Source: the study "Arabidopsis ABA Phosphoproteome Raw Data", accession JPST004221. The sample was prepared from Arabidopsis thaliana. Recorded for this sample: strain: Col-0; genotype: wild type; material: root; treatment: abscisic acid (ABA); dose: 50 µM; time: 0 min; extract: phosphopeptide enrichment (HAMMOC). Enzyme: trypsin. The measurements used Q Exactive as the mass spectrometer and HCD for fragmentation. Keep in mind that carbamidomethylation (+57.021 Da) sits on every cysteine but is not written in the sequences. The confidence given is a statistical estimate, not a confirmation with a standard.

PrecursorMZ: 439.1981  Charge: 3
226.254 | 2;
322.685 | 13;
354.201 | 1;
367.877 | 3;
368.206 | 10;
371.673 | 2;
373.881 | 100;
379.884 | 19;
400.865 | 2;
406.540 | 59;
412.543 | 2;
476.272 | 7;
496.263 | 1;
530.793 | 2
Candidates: {"RIHS(ph)PFRS(ph)R": "60%", "anything else": "40%"}
Measured neutral mass: 1314.572 Da
Peak assignments: 406.540 is precursor-H3PO4+++, 322.685 is y5-H3PO4++, 476.272 is b4-H3PO4+, 371.673 is y5++